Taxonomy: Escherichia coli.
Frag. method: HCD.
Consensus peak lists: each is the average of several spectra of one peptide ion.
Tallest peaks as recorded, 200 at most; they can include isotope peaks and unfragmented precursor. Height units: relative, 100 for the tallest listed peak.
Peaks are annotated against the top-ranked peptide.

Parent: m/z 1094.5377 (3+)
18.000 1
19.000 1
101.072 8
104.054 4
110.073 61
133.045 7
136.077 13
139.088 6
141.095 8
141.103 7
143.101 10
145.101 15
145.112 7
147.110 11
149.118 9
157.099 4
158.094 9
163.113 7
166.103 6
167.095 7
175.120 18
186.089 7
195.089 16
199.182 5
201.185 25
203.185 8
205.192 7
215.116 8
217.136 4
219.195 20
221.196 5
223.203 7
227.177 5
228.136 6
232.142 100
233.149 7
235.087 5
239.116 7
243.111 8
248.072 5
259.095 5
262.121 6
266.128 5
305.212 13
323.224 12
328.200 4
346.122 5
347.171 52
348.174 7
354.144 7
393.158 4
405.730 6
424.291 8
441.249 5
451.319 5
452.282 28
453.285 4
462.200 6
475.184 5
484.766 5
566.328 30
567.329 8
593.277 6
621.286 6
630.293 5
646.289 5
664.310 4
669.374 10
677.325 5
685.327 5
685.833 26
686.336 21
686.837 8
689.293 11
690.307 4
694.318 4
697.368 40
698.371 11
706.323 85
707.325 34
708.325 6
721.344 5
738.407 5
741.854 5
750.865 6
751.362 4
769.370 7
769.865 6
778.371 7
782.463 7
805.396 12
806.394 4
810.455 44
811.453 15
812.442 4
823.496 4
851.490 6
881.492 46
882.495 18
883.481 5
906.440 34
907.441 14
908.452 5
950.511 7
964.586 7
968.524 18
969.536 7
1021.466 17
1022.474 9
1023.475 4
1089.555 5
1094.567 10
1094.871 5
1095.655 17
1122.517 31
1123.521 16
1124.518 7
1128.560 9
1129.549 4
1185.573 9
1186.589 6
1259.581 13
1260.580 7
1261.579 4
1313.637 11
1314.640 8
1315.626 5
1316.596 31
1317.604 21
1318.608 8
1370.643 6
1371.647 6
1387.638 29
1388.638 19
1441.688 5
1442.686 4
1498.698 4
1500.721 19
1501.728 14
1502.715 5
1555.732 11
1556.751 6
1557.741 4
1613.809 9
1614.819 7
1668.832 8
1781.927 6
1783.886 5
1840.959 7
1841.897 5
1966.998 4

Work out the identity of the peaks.
101.072 (Q immonium) | 104.054 (M immonium) | 110.073 (H immonium) | 133.045 (C(cam) immonium) | 158.094 (y1-NH3) | 167.095 (internal-GH-CO) | 175.120 (y1) | 186.089 (internal-GQ) | 195.089 (internal-GH) | 199.182 (internal-LL-CO) | 215.116 (y2-NH3) | 227.177 (internal-LL) | 228.136 (internal-GGL) | 232.142 (y2) | 233.149 (y2 M+1) | 239.116 (internal-HT) | 243.111 (internal-GQG) | 248.072 (internal-SC(cam)) | 266.128 (internal-AGH) | 305.212 (tag ion) | 346.122 (internal-C(cam)GQ) | 347.171 (y3) | 348.174 (y3 M+1) | 354.144 (internal-HTD) | 424.291 (a1) | 452.282 (b1) | 453.285 (b1 M+1) | 462.200 (y4) | 475.184 (internal-PFDD) | 566.328 (b2) | 567.329 (b2 M+1) | 621.286 (y11-H2O^2+) | 630.293 (y11^2+) | 669.374 (a3) | 689.293 (y6-NH3) | 690.307 (y6-NH3 M+1) | 694.318 (y13^2+) | 697.368 (b3) | 698.371 (b3 M+1) | 706.323 (y6) | 707.325 (y6 M+1) | 708.325 (y6 M+2) | 741.854 (y14-H2O^2+) | 750.865 (y14^2+) | 751.362 (y14^2+ M+1) | 782.463 (a4) | 805.396 (y7) | 806.394 (y7 M+1) | 810.455 (b4) | 811.453 (b4 M+1) | 812.442 (b4 M+2) | 881.492 (b5) | 882.495 (b5 M+1) | 906.440 (y8) | 907.441 (y8 M+1) | 908.452 (y8 M+2) | 950.511 (b6-H2O) | 968.524 (b6) | 969.536 (b6 M+1) | 1021.466 (y9) | 1022.474 (y9 M+1) | 1023.475 (y9 M+2) | 1122.517 (y10) | 1123.521 (y10 M+1) | 1124.518 (y10 M+2) | 1128.560 (b7) | 1129.549 (b7 M+1) | 1185.573 (b8) | 1186.589 (b8 M+1) | 1259.581 (y11) | 1260.580 (y11 M+1) | 1261.579 (y11 M+2) | 1313.637 (b9) | 1314.640 (b9 M+1) | 1315.626 (b9 M+2) | 1316.596 (y12) | 1317.604 (y12 M+1) | 1318.608 (y12 M+2) | 1387.638 (y13) | 1388.638 (y13 M+1) | 1441.688 (b11) | 1442.686 (b11 M+1) | 1500.721 (y14) | 1501.728 (y14 M+1) | 1502.715 (y14 M+2) | 1555.732 (b13) | 1556.751 (b13 M+1) | 1557.741 (b13 M+2) | 1613.809 (y15) | 1614.819 (y15 M+1) | 1668.832 (b14) | 1781.927 (b15)

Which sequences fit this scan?
(itraq8)-FNMLASC(cam)GQGAGGLLLAGHTDTVPFDDGR, 99%

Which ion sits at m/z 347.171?
mz=347.171; ion=y3; description=the last 3 residues (DGR), charge 1+

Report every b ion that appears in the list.
b1, b2, b3, b4, b5, b6, b7, b8, b9, b11, b13, b14 and b15.

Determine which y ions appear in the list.
y1, y2, y3, y4, y6, y7, y8, y9, y10, y11, y12, y13, y14 and y15.